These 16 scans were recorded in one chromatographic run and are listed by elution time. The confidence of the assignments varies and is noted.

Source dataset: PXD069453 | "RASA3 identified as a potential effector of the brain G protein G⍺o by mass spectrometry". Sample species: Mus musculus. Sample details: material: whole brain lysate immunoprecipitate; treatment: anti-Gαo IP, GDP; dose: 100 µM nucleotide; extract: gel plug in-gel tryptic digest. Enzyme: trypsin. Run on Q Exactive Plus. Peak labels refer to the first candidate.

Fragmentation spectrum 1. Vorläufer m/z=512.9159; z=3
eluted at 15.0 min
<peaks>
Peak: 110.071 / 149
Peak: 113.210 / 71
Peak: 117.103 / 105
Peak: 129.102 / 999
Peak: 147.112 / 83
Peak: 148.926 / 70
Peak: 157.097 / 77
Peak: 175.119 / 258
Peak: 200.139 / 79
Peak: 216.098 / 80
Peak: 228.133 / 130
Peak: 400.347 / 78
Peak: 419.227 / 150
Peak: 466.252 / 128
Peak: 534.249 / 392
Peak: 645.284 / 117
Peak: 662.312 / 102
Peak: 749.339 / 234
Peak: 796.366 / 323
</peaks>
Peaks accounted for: y1 +K (147.11); y4 +GNT (419.23); y5 +D (534.25); y6 +Q (662.31); y7 +S (749.34); b2 +KA (200.14); y1-H2O (129.10); y6-NH3 (645.28)
Proposed peptides:
1. KAPGSTSGTSQDGNTK as its M+1 isotope [highly likely, 90%]

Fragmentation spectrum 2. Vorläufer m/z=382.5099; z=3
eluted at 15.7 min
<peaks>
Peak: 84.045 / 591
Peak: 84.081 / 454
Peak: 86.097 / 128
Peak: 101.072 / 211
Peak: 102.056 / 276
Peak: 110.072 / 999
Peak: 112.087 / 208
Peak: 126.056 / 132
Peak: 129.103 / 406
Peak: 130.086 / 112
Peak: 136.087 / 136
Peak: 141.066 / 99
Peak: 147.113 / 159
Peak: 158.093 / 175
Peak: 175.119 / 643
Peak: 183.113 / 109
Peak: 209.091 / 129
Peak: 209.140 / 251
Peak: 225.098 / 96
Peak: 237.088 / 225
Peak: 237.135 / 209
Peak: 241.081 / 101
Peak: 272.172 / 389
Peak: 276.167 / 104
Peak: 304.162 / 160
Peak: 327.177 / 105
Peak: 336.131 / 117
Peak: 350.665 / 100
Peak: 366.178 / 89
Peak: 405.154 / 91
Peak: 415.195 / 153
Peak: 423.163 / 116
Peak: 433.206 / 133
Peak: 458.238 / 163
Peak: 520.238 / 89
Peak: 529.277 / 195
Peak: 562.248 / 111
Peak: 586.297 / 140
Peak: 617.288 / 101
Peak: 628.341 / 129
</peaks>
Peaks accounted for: y1 +R (175.12); y2 +E (304.16); y3 +E (433.21); y4 +E (562.25); b2 +[Acetyl]-RQ (327.18); y1-NH3 (158.09); y3-H2O (415.20); imm(E-H2O) (84.05); imm(Q) (101.07); imm(E) (102.06); imm(R-NH3) (112.09)
Proposed peptides:
1. [Acetyl]-RQQEEEER [more likely than not, 80%]

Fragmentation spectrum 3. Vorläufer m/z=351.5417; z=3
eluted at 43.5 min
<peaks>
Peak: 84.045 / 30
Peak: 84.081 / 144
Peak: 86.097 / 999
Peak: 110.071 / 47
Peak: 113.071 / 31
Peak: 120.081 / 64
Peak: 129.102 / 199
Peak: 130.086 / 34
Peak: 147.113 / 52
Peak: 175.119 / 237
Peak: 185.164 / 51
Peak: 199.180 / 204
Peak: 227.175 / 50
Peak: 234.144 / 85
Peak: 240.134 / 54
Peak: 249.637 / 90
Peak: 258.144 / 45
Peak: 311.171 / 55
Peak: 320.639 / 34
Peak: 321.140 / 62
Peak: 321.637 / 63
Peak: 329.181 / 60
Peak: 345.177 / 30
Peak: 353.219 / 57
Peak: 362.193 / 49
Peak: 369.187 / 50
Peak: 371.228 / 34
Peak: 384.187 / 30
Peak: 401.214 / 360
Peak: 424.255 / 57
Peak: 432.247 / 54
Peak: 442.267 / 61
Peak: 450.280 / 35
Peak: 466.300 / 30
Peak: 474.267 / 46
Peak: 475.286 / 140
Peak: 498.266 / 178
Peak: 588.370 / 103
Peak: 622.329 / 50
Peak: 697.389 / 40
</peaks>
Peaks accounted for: -
Proposed peptides: unknown

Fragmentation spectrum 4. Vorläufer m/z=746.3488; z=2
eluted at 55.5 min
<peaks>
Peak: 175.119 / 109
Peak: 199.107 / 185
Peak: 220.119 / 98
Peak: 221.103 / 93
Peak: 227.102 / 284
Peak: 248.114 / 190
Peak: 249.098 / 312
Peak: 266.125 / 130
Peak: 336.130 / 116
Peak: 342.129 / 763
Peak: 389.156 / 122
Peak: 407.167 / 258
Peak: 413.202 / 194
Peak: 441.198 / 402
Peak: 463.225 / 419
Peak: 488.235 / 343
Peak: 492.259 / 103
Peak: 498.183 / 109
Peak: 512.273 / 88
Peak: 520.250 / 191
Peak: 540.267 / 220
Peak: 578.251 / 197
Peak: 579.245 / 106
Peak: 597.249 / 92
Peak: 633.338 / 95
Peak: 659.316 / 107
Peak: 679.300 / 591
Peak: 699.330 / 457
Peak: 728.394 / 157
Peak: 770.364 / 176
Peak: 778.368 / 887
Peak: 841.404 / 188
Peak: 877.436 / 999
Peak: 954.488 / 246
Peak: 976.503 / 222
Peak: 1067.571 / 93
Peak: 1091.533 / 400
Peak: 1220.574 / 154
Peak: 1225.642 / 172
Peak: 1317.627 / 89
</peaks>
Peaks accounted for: y1 +R (175.12); y4 +SSN (463.23); y5 +N[Deamidated] (578.25); y6 +T (679.30); y7 +V (778.37); y8 +V (877.44); y9 +V (976.50); y10 +D (1091.53); y11 +E (1220.57); y12 +P (1317.63); y12++ (659.32); b5-H2O (498.18); b6-H2O (597.25); PE-CO internal (199.11); PE internal (227.10); PED internal (342.13); PEDV internal (441.20); PEDVV internal (540.27)
Proposed peptides:
1. SSPEDVVVTN[Deamidated]SSNR [almost certain, 98%]

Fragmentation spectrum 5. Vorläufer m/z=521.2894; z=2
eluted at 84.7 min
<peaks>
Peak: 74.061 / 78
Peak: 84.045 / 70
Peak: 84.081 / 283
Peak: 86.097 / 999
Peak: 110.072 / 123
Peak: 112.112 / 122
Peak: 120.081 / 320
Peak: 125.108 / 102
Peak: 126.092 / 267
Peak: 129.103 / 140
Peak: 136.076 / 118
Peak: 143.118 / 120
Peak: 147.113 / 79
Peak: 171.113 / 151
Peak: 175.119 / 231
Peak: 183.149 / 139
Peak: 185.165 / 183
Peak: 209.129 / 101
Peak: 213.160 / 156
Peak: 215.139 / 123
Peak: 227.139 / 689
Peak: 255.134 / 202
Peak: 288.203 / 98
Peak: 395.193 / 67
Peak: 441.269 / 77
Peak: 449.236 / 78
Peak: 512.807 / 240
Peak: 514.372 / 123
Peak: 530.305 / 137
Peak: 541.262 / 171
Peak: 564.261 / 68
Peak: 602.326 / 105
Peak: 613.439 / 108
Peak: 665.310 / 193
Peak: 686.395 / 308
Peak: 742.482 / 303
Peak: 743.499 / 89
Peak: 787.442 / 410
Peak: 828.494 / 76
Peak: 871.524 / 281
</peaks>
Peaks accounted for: y1 +R (175.12); y2 +L (288.20); y4 +QN (530.31); y6 +GV (686.40); y7 +T (787.44); b2 +[Delta:H(2)C(2)]-DL (255.13); b4-H2O (395.19); a2 (227.14); LT internal (215.14); imm(T) (74.06); imm(Q-NH3) (84.05); imm(L/I) (86.10)
Proposed peptides:
1. [Delta:H(2)C(2)]-DLTGVQNLR [more likely than not, 80%]

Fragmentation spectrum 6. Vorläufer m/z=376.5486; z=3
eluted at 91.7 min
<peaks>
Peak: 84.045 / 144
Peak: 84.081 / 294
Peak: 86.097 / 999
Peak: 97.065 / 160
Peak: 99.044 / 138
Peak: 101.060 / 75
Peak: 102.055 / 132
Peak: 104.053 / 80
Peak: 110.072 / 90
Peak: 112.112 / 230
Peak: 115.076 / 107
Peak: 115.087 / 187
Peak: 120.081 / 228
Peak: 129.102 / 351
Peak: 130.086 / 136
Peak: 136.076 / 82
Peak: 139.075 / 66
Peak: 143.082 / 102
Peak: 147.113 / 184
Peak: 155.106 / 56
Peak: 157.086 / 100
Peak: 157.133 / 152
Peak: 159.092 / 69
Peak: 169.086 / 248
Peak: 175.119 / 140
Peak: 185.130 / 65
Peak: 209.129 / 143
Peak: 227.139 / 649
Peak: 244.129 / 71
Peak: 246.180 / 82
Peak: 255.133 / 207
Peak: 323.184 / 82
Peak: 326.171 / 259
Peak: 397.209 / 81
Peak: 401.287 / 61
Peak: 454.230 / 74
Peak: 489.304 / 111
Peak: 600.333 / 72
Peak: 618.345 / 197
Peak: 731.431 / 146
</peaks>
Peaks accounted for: y1 +K (147.11); y2 +V (246.18); y4 +DK (489.30); y5 +E (618.35); y6 +L (731.43); b2 +[Delta:H(2)C(2)]-DL (255.13); b3 +A (326.17); b4 +A (397.21); y1-H2O (129.10); y1-NH3 (130.09); y5-H2O (600.33); a2 (227.14); AA-CO internal (115.09); AA internal (143.08); LA-CO internal (157.13); LA internal (185.13); DK internal (244.13); imm(E-H2O) (84.05); imm(K-NH3) (84.08); imm(L/I) (86.10); imm(E) (102.06)
Proposed peptides:
1. [Delta:H(2)C(2)]-DLAALEDKVK [highly likely, 85%]

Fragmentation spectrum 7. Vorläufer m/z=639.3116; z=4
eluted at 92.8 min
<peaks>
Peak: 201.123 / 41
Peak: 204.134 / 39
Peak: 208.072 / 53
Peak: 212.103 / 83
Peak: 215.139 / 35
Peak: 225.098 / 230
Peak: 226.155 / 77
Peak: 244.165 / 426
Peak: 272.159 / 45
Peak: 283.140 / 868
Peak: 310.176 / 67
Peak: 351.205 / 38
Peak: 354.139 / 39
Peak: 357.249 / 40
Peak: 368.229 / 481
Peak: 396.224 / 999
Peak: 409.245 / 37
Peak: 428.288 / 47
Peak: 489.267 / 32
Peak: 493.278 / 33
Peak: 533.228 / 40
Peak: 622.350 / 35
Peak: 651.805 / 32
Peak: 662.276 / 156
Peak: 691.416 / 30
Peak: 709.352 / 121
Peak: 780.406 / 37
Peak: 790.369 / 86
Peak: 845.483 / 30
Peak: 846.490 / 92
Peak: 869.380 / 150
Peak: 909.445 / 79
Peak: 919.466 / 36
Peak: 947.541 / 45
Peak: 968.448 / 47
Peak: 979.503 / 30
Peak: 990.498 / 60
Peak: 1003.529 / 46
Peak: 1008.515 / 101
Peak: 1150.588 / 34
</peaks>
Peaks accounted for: y4 (533.23); y5 +E (662.28); y6 +K (790.37); y8 +SL (990.50); y12++ (709.35); y17++ (979.50); b2 +SH (225.10); b3 +E (354.14)
Proposed peptides:
1. SHENEAEALRGEIQSLKEENN[Deamidated]R [about even, 60%]
2. SHENEAEALRGEIQSLKEEN[Deamidated]NR [less likely, 25%]

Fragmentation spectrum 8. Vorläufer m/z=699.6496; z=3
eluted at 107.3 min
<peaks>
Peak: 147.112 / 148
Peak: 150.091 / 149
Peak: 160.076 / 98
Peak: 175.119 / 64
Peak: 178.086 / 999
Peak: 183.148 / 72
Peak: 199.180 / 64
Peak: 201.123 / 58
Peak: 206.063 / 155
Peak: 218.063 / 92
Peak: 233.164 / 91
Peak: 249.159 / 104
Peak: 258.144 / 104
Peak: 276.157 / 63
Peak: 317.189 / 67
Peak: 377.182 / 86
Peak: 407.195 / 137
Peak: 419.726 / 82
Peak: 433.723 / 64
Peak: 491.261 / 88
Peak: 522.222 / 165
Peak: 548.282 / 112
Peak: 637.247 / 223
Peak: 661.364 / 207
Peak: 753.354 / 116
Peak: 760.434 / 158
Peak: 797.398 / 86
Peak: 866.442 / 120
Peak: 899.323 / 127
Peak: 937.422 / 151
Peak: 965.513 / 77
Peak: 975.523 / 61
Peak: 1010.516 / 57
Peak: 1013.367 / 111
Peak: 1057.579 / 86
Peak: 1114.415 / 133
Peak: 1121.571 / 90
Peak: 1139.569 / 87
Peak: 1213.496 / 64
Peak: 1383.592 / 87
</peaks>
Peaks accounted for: y1 +R (175.12); y4 +PEF (548.28); b12 (1383.59)
Proposed peptides:
1. IEGFPFAEETDM[Oxidation]YPEFR as its M+3 isotope [about even, 45%]
2. EVTDGIVSTFNM[Oxidation]HQQSC[Carbamidomethyl]K [less likely, 10%]

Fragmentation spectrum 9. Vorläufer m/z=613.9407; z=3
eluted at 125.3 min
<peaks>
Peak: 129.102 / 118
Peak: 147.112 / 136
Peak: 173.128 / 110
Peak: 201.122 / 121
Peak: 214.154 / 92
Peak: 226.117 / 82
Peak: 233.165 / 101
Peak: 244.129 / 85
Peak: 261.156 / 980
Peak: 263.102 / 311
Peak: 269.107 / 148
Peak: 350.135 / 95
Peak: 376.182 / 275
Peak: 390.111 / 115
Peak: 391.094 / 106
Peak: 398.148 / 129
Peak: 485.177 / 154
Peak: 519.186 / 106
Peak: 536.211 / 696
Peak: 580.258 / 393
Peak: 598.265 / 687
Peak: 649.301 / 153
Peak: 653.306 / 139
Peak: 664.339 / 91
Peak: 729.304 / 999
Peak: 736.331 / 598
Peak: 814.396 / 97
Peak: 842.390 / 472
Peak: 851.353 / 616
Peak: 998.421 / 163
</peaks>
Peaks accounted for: y1 +K (147.11); y2 +N (261.16); y3 +N[Deamidated] (376.18); y4 +C[Carbamidomethyl] (536.21); y5 +I (649.30); y6 +S (736.33); y7 +D (851.35); y8 +F (998.42); b2 +MH (269.11); b3 +E (398.15); b4 +S (485.18); b5 +L (598.27); b6 +M (729.30); b7 +L (842.39); y1-H2O (129.10); y2-NH3 (244.13); y4-NH3 (519.19); b5-H2O (580.26); a7 (814.40); SL-CO internal (173.13); SL internal (201.12); FD internal (263.10); FDS internal (350.14)
Proposed peptides:
1. MHESLMLFDSIC[Carbamidomethyl]N[Deamidated]NK [highly likely, 90%]
2. MHESLMLFDSIC[Carbamidomethyl]NN[Deamidated]K [less likely, 5%]

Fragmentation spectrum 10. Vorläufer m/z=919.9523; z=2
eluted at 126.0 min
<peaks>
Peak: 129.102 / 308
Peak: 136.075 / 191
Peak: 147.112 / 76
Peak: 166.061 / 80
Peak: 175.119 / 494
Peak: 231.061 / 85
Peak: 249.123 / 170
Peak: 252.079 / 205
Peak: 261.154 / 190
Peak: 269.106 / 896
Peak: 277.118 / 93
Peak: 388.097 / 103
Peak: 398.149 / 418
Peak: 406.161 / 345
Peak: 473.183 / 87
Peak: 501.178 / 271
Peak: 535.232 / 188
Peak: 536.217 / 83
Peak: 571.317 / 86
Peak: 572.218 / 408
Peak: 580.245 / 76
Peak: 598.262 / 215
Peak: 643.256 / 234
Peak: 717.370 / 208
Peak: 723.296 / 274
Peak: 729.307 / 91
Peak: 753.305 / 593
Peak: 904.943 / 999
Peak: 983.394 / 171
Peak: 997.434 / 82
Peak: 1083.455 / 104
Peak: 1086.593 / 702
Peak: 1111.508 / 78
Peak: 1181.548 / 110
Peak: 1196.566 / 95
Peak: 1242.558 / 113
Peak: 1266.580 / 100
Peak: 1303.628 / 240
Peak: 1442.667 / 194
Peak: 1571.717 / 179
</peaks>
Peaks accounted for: y1 +K (147.11); y2 +N (261.15); y4 +C[Carbamidomethyl]N (535.23); y8 (997.43); b2 +MH (269.11); b3 +E (398.15); b5 +SL (598.26); y1-H2O (129.10); b5-H2O (580.25)
Proposed peptides:
1. MHESLKLFDSIC[Carbamidomethyl]NNK as its M+3 isotope [almost certain, 99%]

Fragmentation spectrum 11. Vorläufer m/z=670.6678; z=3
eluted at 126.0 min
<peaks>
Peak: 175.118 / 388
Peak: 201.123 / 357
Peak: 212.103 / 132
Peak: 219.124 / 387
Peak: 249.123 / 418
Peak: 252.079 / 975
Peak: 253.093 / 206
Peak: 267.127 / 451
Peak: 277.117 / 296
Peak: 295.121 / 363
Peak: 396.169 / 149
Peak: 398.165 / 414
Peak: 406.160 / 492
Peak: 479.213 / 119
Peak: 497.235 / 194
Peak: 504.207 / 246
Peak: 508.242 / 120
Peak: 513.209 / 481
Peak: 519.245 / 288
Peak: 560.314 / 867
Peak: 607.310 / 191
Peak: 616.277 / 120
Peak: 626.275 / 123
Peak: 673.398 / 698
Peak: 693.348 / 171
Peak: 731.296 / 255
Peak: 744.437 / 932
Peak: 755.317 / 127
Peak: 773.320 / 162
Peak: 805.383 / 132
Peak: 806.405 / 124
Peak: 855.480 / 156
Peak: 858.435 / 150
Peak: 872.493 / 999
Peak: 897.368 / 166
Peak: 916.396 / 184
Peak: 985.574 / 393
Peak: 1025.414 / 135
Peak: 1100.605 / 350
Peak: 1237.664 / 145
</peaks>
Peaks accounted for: y1 +R (175.12); y5 (560.31); y6 +L (673.40); y7 +A (744.44); y8 +Q (872.49); y9 +I (985.57); y10 +D (1100.61); y11 +H (1237.66); y15++ (858.44); b2 +[Delta:H(2)C(2)]-MH (295.12); b3 +T (396.17); b6 +TFE (773.32); b8 +HD (1025.41); b8++ (513.21); b5-H2O (626.28); b6-H2O (755.32); b8-H2O++ (504.21); a2 (267.13); TF internal (249.12); HD internal (253.09); FE internal (277.12); TTFE internal (479.21)
Proposed peptides:
1. [Delta:H(2)C(2)]-MHTTFEHDIQALGTQVR [highly likely, 85%]

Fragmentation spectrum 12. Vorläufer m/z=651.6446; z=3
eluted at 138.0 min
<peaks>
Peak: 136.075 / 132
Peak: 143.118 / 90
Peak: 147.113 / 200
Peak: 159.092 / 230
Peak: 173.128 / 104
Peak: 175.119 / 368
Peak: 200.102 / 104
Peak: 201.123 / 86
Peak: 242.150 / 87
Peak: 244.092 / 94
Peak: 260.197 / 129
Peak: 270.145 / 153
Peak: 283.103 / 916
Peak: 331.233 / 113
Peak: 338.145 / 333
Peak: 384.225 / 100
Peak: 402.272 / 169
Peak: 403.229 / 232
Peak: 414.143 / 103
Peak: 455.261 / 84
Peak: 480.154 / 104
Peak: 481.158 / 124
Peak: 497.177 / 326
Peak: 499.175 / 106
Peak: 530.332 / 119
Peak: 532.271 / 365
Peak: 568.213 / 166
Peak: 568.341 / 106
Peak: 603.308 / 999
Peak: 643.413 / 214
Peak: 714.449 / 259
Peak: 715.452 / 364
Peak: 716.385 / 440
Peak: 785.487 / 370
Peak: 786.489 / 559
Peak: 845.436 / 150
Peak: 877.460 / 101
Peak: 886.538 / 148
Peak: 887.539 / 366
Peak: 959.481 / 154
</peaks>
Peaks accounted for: y1 +R (175.12); y3 +LD (403.23); y4 +E (532.27); y5 +A (603.31); y6 +L (716.39); y7 +Q[Deamidated] (845.44); y8 +N (959.48); b3-H2O (270.15)
Proposed peptides:
1. SSLSSAQADFNQ[Deamidated]LAELDR [highly likely, 85%]
2. SSLSSAQADFN[Deamidated]QLAELDR [less likely, 5%]

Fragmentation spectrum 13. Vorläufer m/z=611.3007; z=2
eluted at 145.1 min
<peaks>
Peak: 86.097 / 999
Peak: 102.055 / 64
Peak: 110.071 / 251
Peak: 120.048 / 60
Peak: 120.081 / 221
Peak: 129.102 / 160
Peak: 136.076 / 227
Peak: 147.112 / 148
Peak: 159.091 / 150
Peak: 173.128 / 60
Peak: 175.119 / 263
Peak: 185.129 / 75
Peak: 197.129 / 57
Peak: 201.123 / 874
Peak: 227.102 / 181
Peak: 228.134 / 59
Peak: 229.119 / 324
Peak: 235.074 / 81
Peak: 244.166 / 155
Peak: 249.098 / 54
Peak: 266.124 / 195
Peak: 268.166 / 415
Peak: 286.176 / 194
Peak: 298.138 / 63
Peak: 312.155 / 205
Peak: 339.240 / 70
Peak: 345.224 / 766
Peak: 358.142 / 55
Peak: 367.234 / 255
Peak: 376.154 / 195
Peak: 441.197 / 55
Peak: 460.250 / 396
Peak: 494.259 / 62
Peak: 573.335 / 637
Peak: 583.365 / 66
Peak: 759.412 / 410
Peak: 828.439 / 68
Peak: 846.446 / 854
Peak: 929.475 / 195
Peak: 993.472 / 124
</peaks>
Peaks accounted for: y1 +R (175.12); y3 +GI (345.22); y4 +N[Deamidated] (460.25); y5 +I (573.34); y6 +W (759.41); y7 +S (846.45); y8 +M[Oxidation] (993.47); b2 +DL (229.12); b3 +M[Oxidation] (376.15); y7-H2O (828.44); b3-CH4SO (312.16); b3-H2O (358.14); a2 (201.12); M[Oxidation]S internal (235.07); imm(L/I) (86.10); imm(W) (159.09)
Proposed peptides:
1. DLM[Oxidation]SWIN[Deamidated]GIR [almost certain, 99%]

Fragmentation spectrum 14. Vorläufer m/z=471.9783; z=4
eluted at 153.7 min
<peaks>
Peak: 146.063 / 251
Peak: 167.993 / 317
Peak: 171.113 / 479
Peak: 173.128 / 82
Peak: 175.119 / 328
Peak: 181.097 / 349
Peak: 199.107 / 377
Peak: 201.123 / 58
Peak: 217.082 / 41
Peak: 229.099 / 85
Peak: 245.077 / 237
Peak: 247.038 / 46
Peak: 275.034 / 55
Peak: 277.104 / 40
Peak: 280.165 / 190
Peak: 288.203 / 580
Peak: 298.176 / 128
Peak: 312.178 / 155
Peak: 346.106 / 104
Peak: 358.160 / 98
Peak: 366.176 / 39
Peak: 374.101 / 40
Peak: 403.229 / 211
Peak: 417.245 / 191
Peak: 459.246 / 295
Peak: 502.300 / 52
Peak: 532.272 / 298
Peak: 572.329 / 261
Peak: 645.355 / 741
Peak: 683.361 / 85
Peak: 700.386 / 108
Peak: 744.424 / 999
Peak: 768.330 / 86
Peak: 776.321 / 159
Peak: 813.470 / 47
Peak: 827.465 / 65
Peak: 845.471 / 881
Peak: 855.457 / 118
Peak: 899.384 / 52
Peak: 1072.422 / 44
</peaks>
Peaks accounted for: y1 +R (175.12); y2 +H (312.18); y3 +F (459.25); y4 +L (572.33); y5 +Q (700.39); y6 +L (813.47); b8 (1072.42); y5-NH3 (683.36); a2 (277.10)
Proposed peptides:
1. [Delta:H(2)C(2)]-MM[Oxidation]LDHC[Carbamidomethyl]LELQLFHR [less likely, 20%]
2. [Delta:H(2)C(2)]-M[Oxidation]MLDHC[Carbamidomethyl]LELQLFHR [less likely, 15%]

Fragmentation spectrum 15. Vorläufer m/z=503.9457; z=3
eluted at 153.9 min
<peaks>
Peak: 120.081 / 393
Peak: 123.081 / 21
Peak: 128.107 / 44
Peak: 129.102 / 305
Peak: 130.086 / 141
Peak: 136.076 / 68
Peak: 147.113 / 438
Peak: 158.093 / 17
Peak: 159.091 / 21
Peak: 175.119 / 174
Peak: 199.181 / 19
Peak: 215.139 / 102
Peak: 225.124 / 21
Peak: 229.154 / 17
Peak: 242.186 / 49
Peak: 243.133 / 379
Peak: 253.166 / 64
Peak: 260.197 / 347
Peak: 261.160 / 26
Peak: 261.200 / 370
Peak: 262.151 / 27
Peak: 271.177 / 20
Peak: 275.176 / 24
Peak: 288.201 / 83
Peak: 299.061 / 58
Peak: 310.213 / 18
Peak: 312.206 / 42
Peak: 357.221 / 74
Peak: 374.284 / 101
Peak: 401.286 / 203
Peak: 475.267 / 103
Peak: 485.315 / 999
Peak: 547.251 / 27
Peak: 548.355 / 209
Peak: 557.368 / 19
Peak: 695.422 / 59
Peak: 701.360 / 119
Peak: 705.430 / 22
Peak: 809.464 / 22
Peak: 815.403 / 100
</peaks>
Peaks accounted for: y1 +R (175.12); y2 +L (288.20); y3 +L (401.29); y4 +F (548.36); y5 +F (695.42); y6 +N (809.46); b3 +[Acetyl]-IRY (475.27); b5 +PE (701.36); b6 +N (815.40); y1-NH3 (158.09); y2-NH3 (271.18); a1 (128.11); imm(F) (120.08); imm(Y) (136.08)
Proposed peptides:
1. [Acetyl]-IRYPENFFLLR [about even, 60%]

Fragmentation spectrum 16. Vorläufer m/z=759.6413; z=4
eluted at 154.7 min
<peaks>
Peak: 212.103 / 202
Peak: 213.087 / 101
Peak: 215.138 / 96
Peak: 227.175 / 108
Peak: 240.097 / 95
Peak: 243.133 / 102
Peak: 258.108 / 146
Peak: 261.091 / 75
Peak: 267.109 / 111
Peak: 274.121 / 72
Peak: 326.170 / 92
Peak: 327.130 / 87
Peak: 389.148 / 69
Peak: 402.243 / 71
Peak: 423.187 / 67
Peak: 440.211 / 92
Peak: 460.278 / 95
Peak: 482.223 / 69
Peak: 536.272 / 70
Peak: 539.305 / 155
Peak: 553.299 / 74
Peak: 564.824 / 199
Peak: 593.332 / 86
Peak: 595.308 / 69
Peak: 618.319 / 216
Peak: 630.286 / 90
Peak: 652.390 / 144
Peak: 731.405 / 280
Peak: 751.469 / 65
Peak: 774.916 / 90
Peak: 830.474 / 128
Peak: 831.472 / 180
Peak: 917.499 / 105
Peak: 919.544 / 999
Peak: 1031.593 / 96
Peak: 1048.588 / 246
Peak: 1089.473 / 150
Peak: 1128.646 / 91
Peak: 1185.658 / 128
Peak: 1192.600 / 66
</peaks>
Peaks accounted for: y3 +NLR (402.24); y4 +H (539.31); y5 +L (652.39); y6 +V (751.47); y8 +PA (919.54); y8++ (460.28); y9 +E (1048.59); y10 +H (1185.66); y10++ (593.33); y12++ +YL (731.41); y13++ +S (774.92); y14++ +L (831.47); y16++ +TA (917.50); b2 +NP (212.10); b3 +D (327.13); b4 +I (440.21); b5 +L (553.30); b10 (1089.47); b22++ (1192.60); b4-NH3 (423.19); b5-NH3 (536.27); PD internal (213.09); LT internal (215.14); IL internal (227.18); HE internal (267.11); PDI internal (326.17)
Proposed peptides:
1. NPDILVGENDLTALSYLHEPAVLHNLR with a sodium ion in place of a proton (+21.982 Da); the site is not settled [highly likely, 90%]